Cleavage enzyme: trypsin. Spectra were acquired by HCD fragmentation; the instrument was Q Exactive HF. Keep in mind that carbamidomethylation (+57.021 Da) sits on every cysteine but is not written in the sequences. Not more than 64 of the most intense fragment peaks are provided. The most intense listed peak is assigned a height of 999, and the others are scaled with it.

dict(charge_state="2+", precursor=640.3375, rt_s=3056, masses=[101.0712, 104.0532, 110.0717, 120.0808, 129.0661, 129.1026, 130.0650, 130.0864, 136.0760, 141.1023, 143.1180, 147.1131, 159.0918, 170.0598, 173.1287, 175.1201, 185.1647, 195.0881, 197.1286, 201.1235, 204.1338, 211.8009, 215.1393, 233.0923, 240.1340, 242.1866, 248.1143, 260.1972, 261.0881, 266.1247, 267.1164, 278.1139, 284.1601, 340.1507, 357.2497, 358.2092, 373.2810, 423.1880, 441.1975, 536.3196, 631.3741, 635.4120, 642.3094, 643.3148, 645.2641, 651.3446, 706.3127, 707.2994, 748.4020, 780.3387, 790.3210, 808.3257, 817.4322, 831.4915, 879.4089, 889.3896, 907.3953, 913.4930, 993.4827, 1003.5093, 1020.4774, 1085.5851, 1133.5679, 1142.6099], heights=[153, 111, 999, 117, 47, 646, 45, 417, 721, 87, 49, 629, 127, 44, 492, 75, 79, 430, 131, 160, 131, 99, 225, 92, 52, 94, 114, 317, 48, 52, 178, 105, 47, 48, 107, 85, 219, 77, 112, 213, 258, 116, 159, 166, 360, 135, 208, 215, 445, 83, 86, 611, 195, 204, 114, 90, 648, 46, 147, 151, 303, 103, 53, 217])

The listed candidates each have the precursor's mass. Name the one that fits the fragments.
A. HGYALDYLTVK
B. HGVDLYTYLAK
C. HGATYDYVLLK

Choice C, HGATYDYVLLK. A count of matched b and y ions gives 5 for A, 5 for B and 13 for C.

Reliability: firm
Peaks accounted for: int GA-CO at 101.0712; H immonium at 110.0717; int GA at 129.0661; y1-H2O at 129.1026; y1-NH3 at 130.0864; Y immonium at 136.0760; y1 at 147.1131; b2 at 195.0881; y2-H2O at 242.1866; b3-H2O at 248.1143; y2 at 260.1972; b3 at 266.1247; y3 at 373.2810; y5 at 635.4120; b6 at 645.2641; b7-H2O at 790.3210; b7 at 808.3257; b8-H2O at 889.3896; b8 at 907.3953; b9 at 1020.4774; y9 at 1085.5851; b10 at 1133.5679; y10 at 1142.6099